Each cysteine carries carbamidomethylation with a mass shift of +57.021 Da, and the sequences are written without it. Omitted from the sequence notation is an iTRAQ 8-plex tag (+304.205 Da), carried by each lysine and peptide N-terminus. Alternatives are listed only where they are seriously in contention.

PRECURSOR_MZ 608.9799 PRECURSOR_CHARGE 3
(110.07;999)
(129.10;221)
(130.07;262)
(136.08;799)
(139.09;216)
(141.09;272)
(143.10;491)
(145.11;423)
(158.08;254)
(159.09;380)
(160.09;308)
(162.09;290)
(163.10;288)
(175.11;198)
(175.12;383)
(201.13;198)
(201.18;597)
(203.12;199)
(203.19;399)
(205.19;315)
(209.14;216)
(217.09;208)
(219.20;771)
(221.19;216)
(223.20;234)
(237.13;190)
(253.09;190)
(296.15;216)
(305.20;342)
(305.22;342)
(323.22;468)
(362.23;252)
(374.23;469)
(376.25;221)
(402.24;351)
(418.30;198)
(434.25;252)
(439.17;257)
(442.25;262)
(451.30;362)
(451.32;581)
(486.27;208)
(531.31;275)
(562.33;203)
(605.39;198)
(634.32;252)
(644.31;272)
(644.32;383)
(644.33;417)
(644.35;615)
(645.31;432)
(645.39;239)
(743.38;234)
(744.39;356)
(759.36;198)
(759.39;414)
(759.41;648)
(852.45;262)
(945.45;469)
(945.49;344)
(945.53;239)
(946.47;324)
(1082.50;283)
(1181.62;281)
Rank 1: SHDVHWDIEGAVR
P(correct): 95%
Calculated mass: 1823.9221 Da; Mass error: -2.3 ppm; Matched intensity: 20%; Cleavages seen: 6 of 12; Precursor neutral mass: 1823.918 Da
Ion assignments:
(110.07;999) "Imm-H"
(129.10;221) "?"
(130.07;262) "?"
(136.08;799) "?"
(139.09;216) "?"
(141.09;272) "?"
(143.10;491) "?"
(145.11;423) "?"
(158.08;254) "?"
(159.09;380) "Imm-W"
(160.09;308) "?"
(162.09;290) "?"
(163.10;288) "?"
(175.11;198) "?"
(175.12;383) "y1"
(201.13;198) "?"
(201.18;597) "?"
(203.12;199) "?"
(203.19;399) "?"
(205.19;315) "?"
(209.14;216) "?"
(217.09;208) "?"
(219.20;771) "?"
(221.19;216) "?"
(223.20;234) "?"
(237.13;190) "?"
(253.09;190) "?"
(296.15;216) "?"
(305.20;342) "?"
(305.22;342) "whole tag"
(323.22;468) "?"
(362.23;252) "?"
(374.23;469) "?"
(376.25;221) "?"
(402.24;351) "y4"
(418.30;198) "?"
(434.25;252) "?"
(439.17;257) "?"
(442.25;262) "?"
(451.30;362) "?"
(451.32;581) "?"
(486.27;208) "?"
(531.31;275) "?"
(562.33;203) "?"
(605.39;198) "?"
(634.32;252) "?"
(644.31;272) "?"
(644.32;383) "?"
(644.33;417) "b3"
(644.35;615) "?"
(645.31;432) "?"
(645.39;239) "?"
(743.38;234) "b4"
(744.39;356) "?"
(759.36;198) "?"
(759.39;414) "?"
(759.41;648) "y7"
(852.45;262) "?"
(945.45;469) "?"
(945.49;344) "y8"
(945.53;239) "?"
(946.47;324) "?"
(1082.50;283) "?"
(1181.62;281) "y10"

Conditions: Taxonomy: Felis catus. Recorded for this sample: time: 7 days post-infection. Proteolysis: trypsin. The mass spectrometer was TripleTOF 5600.